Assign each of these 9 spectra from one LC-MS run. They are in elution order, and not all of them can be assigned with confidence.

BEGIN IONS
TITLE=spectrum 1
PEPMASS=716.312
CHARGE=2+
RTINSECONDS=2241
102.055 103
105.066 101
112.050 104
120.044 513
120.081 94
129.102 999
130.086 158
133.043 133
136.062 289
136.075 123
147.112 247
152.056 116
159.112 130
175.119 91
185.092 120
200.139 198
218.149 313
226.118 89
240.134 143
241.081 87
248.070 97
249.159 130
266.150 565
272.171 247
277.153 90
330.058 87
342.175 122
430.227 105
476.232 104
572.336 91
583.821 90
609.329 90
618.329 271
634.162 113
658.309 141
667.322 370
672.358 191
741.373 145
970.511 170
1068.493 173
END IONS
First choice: S[Phospho]PVTKS[Phospho]PVEEAK
Probability: 98%
Calculated mass: 1430.6095 Da
Precursor neutral mass: 1430.609 Da
Fragment assignments: 102.055: imm E, 129.102: y1-H2O, 130.086: y1-NH3, 147.112: y1, 200.139: y2-H2O, 218.149: y2, 266.150: b3-H3PO4, 476.232: y4, 583.821: y11-H3PO4++, 667.322: parent-H3PO4++, 672.358: y6, 741.373: y7-H3PO4, 970.511: y9-H3PO4, 1068.493: y9

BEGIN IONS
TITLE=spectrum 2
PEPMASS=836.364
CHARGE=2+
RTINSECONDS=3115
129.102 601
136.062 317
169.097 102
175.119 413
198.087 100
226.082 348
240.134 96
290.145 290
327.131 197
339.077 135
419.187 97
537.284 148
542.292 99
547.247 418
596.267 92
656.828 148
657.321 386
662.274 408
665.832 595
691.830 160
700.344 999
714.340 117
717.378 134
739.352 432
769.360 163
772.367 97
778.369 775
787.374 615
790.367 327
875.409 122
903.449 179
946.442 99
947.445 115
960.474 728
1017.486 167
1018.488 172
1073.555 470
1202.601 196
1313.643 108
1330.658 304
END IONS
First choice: SSS[Phospho]QELGLKDQEDR
Probability: 90%
Other contenders: S[Phospho]SSQELGLKDQEDR 5%
Calculated mass: 1670.7149 Da
From protein: SPARC-like protein 1 (SPARCL1, F6R2E7)
Precursor neutral mass: 1670.713 Da
Fragment assignments under the best match: 175.119: y1, 290.145: y2, 419.187: y3, 537.284: y9++, 547.247: y4, 656.828: y11-H2O++, 657.321: y11-NH3++, 662.274: y5, 665.832: y11++, 700.344: y12-H3PO4++, 787.374: parent-H3PO4++, 790.367: y6, 903.449: y7, 960.474: y8, 1073.555: y9, 1202.601: y10, 1313.643: y11-NH3, 1330.658: y11

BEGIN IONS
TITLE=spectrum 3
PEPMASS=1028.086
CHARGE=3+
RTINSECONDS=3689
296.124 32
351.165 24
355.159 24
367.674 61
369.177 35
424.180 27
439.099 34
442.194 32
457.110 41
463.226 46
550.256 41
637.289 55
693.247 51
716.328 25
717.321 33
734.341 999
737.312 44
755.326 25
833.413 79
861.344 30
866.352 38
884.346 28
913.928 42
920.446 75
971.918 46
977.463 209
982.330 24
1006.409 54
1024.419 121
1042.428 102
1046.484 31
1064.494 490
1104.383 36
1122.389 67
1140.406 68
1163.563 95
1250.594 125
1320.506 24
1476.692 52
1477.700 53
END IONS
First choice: EDKS[Phospho]PSEESAPTTS[Phospho]PESVSGSVPSSGSSGR
Probability: 60%
Other contenders: EDKSPS[Phospho]EESAPTTS[Phospho]PESVSGSVPSSGSSGR 15%; EDKS[Phospho]PSEESAPT[Phospho]TSPESVSGSVPSSGSSGR 10%; EDKS[Phospho]PSEESAPTT[Phospho]SPESVSGSVPSSGSSGR 5%
From protein: UV excision repair protein RAD23 (RAD23A, G7NLC4)
Precursor neutral mass: 3081.236 Da
Fragment assignments under the best match: 355.159: b3-H2O, 367.674: y8++, 442.194: b4-H3PO4, 463.226: y5, 550.256: y6, 637.289: y7, 693.247: int. PTTS[Phospho]PE, 716.328: y8-H2O, 717.321: y8-NH3, 734.341: y8, 755.326: b7-H3PO4, 833.413: y9, 920.446: y10, 971.918: y20++, 977.463: y11, 982.330: b8, 1042.428: b10-H3PO4, 1046.484: y12-H2O, 1064.494: y12, 1122.389: b10-H2O, 1140.406: b10, 1163.563: y13, 1250.594: y14, 1320.506: b12-H2O, 1476.692: y16, 1477.700: y16 isotope

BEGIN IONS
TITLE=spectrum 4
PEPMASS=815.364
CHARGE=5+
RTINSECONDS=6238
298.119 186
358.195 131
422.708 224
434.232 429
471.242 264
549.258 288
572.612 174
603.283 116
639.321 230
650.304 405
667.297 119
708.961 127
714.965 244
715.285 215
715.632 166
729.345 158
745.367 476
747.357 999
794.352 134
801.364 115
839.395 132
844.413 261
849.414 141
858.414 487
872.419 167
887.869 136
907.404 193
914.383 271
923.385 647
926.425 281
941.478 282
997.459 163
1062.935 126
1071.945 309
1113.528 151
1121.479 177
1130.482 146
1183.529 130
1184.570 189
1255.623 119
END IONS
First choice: EETGHLMQAEDTSHHAAPMSVPEPHAATVS[Phospho]PPTDGTTR
Probability: 75%
Other contenders: EETGHLMQAEDTSHHAAPMSVPEPHAAT[Phospho]VSPPTDGTTR 10%
Precursor neutral mass: 4071.784 Da
Fragment assignments under the best match: 422.708: y8++, 434.232: y4, 549.258: y5, 603.283: int. PEPHAA, 650.304: y6, 667.297: b6, 715.285: b13++, 729.345: y7-H2O, 745.367: y15-H3PO4++, 747.357: y7, 794.352: y15++, 844.413: y8, 858.414: y17-H3PO4++, 887.869: b16++, 907.404: y17++, 914.383: b17-H2O++, 923.385: b17++, 1071.945: b20-H2O++, 1121.479: b21-H2O++, 1130.482: b21++, 1184.570: y12-H3PO4, 1255.623: y13-H3PO4

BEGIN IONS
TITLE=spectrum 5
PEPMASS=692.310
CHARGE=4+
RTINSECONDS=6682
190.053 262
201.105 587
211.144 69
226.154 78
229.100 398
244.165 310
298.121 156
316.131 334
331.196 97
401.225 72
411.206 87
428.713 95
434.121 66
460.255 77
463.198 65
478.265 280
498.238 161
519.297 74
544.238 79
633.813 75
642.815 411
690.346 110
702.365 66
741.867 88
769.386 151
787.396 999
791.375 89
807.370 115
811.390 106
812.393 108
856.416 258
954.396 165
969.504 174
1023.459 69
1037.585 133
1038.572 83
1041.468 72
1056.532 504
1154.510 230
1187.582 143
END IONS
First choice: [Acetyl]-M[Oxidation]EDLDQSPLVSSSDS[Phospho]PPRPQPAFK
Probability: 35%
Other contenders: [Acetyl]-M[Oxidation]EDLDQSPLVS[Phospho]SSDSPPRPQPAFK 5%; [Acetyl]-M[Oxidation]EDLDQSPLVSS[Phospho]SDSPPRPQPAFK 5%; [Acetyl]-M[Oxidation]EDLDQSPLVSSS[Phospho]DSPPRPQPAFK 5%
Precursor neutral mass: 2765.211 Da
Fragment assignments under the best match: 190.053: b1, 434.121: b3, 519.297: y9++, 741.867: y14-H3PO4++, 1023.459: b9-CH4SO, 1037.585: y9, 1187.582: y10-NH3

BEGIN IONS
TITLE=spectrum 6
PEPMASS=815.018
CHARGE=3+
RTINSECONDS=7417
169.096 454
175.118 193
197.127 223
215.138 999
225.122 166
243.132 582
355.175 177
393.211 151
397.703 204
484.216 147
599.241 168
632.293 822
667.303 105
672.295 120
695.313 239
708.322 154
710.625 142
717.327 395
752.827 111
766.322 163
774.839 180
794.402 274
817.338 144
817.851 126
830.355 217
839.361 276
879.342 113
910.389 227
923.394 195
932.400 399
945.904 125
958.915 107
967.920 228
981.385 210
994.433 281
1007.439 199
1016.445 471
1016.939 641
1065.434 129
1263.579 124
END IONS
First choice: ELAPAWEDTS[Phospho]PEQDNRYWR
Probability: 85%
Other contenders: ELAPAWEDT[Phospho]SPEQDNRYWR 10%
Calculated mass: 2442.0278 Da
Precursor neutral mass: 2442.032 Da
Fragment assignments under the best match: 169.096: int. AP, 175.118: y1, 215.138: a2, 225.122: b2-H2O, 243.132: b2, 355.175: int. PAW, 393.211: b4-H2O, 397.703: y5++, 484.216: int. PAWE, 599.241: int. PAWED, 632.293: y9++, 710.625: y16+++, 717.327: y11-H3PO4++, 766.322: y11++, 774.839: y12-H3PO4++, 794.402: y5, 839.361: y13-H3PO4++, 879.342: y13-H2O++, 932.400: y14-H3PO4++, 967.920: y15-H3PO4++, 981.385: y14++, 1016.445: y16-H3PO4++, 1016.939: y16-H3PO4++ isotope, 1065.434: y16++, 1263.579: y9

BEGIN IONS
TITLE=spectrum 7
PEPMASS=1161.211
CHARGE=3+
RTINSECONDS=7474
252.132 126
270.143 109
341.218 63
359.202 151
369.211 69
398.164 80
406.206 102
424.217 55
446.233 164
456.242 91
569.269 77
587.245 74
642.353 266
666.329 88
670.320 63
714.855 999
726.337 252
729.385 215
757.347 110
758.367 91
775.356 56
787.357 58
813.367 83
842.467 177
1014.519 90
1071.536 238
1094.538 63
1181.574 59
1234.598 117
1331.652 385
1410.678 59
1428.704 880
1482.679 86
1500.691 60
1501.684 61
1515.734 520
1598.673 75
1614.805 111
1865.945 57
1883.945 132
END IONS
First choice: SS[Phospho]PGLYTSPGQDSLQPTAVSPPYGGDISPVSPSR
Probability: 35%
Other contenders: SSPGLYTS[Phospho]PGQDSLQPTAVSPPYGGDISPVSPSR 25%; S[Phospho]SPGLYTSPGQDSLQPTAVSPPYGGDISPVSPSR 20%; SSPGLYT[Phospho]SPGQDSLQPTAVSPPYGGDISPVSPSR 5%
Precursor neutral mass: 3480.611 Da
Fragment assignments under the best match: 252.132: int. PTA-H2O, 270.143: int. PTA, 359.202: y3, 369.211: int. PTAV, 398.164: int. PGQD, 424.217: b5-H3PO4, 446.233: y4, 456.242: int. PTAVS, 587.245: int. PPYGGD, 642.353: y6, 666.329: y13++, 714.855: y14++, 729.385: y7, 758.367: y15++, 775.356: b8-H3PO4, 842.467: y8, 1014.519: y10, 1071.536: y11, 1234.598: y12, 1331.652: y13, 1428.704: y14, 1500.691: b15-H3PO4, 1501.684: b15-H3PO4 isotope, 1515.734: y15, 1598.673: b15, 1614.805: y16, 1883.945: y19

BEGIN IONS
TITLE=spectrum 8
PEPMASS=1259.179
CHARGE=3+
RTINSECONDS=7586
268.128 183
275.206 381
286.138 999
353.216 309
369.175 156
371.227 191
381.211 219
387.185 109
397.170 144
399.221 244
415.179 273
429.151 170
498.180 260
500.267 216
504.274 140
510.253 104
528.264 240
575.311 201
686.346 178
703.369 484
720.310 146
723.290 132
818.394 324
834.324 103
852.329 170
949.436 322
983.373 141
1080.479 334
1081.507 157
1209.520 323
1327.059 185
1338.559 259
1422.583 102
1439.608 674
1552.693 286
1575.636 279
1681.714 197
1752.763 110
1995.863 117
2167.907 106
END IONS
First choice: EGVIEPDTDS[Phospho]PQEMGDENAEITEEMMDQANDKK
Probability: 85%
Other contenders: EGVIEPDT[Phospho]DSPQEMGDENAEITEEMMDQANDKK 10%
Calculated mass: 3774.5108 Da
Precursor neutral mass: 3774.515 Da
Fragment assignments under the best match: 268.128: b3-H2O, 275.206: y2, 286.138: b3, 371.227: a4, 381.211: b4-H2O, 399.221: b4, 500.267: a5, 504.274: y4, 510.253: b5-H2O, 528.264: b5, 575.311: y5, 686.346: y6-NH3, 703.369: y6, 720.310: y12++, 818.394: y7, 949.436: y8, 1080.479: y9, 1209.520: y10, 1327.059: y23++, 1338.559: y11, 1422.583: y12-NH3, 1439.608: y12, 1552.693: y13, 1575.636: y28-H3PO4++, 1681.714: y14, 1752.763: y15, 1995.863: y17, 2167.907: y19

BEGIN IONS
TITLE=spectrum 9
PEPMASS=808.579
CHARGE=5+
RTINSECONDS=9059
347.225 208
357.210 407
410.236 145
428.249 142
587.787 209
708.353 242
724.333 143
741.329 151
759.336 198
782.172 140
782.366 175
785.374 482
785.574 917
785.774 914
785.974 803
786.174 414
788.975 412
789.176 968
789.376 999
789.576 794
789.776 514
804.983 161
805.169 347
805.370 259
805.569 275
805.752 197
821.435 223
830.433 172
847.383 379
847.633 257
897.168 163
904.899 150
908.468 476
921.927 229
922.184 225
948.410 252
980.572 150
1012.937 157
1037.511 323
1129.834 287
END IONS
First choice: EKVAKPDLVHQEAVDKEESYES[Phospho]SGEHESLTMESLK
Probability: 65%
Other contenders: EKVAKPDLVHQEAVDKEES[Phospho]YESSGEHESLTMESLK 15%; EKVAKPDLVHQEAVDKEESYESS[Phospho]GEHESLTMESLK 10%
Precursor neutral mass: 4037.859 Da
Fragment assignments under the best match: 347.225: y3, 357.210: b3, 410.236: b4-H2O, 428.249: b4, 587.787: y10++, 708.353: y6, 724.333: y13++, 788.975: parent-H3PO4^5, 789.176: parent-H3PO4^5 isotope, 789.376: parent-H3PO4^5 2nd isotope, 789.576: parent-H3PO4^5 3rd isotope, 805.169: parent-NH3^5, 805.370: parent-NH3^5 isotope, 805.569: parent-NH3^5 2nd isotope, 821.435: y7, 830.433: b15++, 904.899: y16-H3PO4++, 908.468: y8, 948.410: y17-H3PO4++, 980.572: b9, 1012.937: y18-H3PO4++, 1037.511: y9

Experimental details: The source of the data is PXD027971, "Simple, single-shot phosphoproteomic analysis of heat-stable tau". The study's record names Macaca mulatta and Rattus norvegicus. Conditions of this sample: material: dorsolateral prefrontal cortex; time: 28.6 years of age; age group: aged; extract: heat-stable fraction, TiO2 phosphopeptide enrichment. The proteins underwent trypsin digestion. Note that the instrument was Q Exactive.